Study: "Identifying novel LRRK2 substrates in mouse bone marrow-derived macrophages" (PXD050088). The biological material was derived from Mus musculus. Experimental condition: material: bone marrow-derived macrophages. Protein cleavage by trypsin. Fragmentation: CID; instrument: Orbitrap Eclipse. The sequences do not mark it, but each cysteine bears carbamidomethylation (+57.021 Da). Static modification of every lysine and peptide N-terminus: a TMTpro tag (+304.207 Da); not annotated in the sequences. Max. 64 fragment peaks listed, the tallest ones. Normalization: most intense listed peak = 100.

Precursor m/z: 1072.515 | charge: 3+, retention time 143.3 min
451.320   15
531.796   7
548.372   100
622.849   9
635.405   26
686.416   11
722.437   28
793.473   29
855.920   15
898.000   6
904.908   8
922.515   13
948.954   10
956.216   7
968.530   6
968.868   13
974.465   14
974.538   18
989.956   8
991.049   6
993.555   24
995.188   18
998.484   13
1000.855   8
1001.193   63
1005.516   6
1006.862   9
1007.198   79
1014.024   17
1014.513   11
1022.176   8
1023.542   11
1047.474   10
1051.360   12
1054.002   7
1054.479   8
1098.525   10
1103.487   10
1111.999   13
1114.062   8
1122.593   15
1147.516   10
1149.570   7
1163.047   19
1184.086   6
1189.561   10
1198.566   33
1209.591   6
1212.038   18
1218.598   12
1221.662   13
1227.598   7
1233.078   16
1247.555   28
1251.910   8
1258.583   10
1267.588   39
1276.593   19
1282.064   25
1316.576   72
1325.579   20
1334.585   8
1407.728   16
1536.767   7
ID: S(ph)SKAS(ph)LGS(ph)LEGEVEAEASSPK (prob. 55%); SS(ph)KAS(ph)LGS(ph)LEGEVEAEASSPK (prob. 30%); S(ph)S(ph)KASLGS(ph)LEGEVEAEASSPK (prob. 10%)
Localization is not certain.
Source protein: AHNAK nucleoprotein (Ahnak, E9Q616)
Residues: 5518-5538
Organism: Mus musculus
Precursor neutral mass: 3214.523 Da
What each peak is (best match):
451.320   15 = y(1)
531.796   7 = b(4)²⁺
548.372   100 = y(2)
622.849   9 = b(6)-H3PO4²⁺
635.405   26 = y(3)
686.416   11 = ?
722.437   28 = y(4)
793.473   29 = y(5)
855.920   15 = b(10)-H3PO4²⁺
898.000   6 = ?
904.908   8 = b(10)²⁺
922.515   13 = y(6)
948.954   10 = b(12)-H3PO4²⁺
956.216   7 = ?
968.530   6 = ?
968.868   13 = ?
974.465   14 = ?
974.538   18 = ?
989.956   8 = ?
991.049   6 = ?
993.555   24 = y(7)
995.188   18 = ?
998.484   13 = b(13)-H3PO4²⁺
1000.855   8 = ?
1001.193   63 = ?
1005.516   6 = ?
1006.862   9 = ?
1007.198   79 = ?
1014.024   17 = ?
1014.513   11 = ?
1022.176   8 = ?
1023.542   11 = ?
1047.474   10 = b(13)²⁺
1051.360   12 = ?
1054.002   7 = ?
1054.479   8 = ?
1098.525   10 = b(15)-H3PO4²⁺
1103.487   10 = b(14)-NH3²⁺
1111.999   13 = b(14)²⁺
1114.062   8 = ?
1122.593   15 = y(8)
1147.516   10 = b(15)²⁺
1149.570   7 = ?
1163.047   19 = b(16)-H3PO4²⁺
1184.086   6 = ?
1189.561   10 = ?
1198.566   33 = b(17)-H3PO4²⁺
1209.591   6 = ?
1212.038   18 = b(16)²⁺
1218.598   12 = ?
1221.662   13 = y(9)
1227.598   7 = ?
1233.078   16 = ?
1247.555   28 = b(17)²⁺
1251.910   8 = ?
1258.583   10 = ?
1267.588   39 = ?
1276.593   19 = ?
1282.064   25 = b(18)-H2O²⁺
1316.576   72 = ?
1325.579   20 = b(19)-H2O²⁺
1334.585   8 = b(19)²⁺
1407.728   16 = y(11)
1536.767   7 = y(12)